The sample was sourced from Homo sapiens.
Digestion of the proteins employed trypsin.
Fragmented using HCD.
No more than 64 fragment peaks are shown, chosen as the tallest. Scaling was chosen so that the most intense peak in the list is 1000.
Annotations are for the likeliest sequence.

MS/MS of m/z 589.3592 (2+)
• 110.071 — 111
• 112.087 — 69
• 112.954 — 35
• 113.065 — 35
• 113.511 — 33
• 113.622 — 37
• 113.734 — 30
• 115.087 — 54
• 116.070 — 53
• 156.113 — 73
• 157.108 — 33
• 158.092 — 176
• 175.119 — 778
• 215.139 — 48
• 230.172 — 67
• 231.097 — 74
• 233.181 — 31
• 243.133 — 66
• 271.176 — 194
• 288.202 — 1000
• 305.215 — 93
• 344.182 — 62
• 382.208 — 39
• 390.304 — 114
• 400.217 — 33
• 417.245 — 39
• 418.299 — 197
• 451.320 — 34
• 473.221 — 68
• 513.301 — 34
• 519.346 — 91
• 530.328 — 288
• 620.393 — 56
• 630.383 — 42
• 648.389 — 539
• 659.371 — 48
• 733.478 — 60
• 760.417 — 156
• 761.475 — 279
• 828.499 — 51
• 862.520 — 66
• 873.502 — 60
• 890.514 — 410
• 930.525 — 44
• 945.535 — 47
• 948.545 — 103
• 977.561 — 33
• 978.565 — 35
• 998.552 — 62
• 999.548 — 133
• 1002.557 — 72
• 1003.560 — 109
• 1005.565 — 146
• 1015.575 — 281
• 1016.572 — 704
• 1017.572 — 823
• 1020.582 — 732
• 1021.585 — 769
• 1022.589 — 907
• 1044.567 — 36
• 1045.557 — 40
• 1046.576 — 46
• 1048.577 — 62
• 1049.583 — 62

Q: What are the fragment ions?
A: 175.119 is y1, 288.202 is y2, 417.245 is y3, 530.328 is y4, 659.371 is y5, 760.417 is y6, 418.299 is b1, 519.346 is b2, 648.389 is b3, 761.475 is b4, 890.514 is b5, 157.108 is y1-H2O, 158.092 is y1-NH3, 271.176 is y2-NH3, 400.217 is y3-NH3, 513.301 is y4-NH3, 630.383 is b3-H2O, 390.304 is a1, 620.393 is a3, 733.478 is a4, 862.520 is a5, 215.139 is int EI-CO, 231.097 is int TE, 243.133 is int EI, 344.182 is int TEI, 473.221 is int TEIE, 112.087 is Imm-R-NH3, 305.215 is tag ion

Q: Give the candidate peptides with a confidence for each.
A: (+304.21)-ITEIELR, 0.99

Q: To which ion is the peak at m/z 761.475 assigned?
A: The ion at m/z 761.475 is b4, corresponding to the first 4 residues (ITEI), charge 1+.

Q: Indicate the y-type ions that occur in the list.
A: y1, y2, y3, y4, y5 and y6.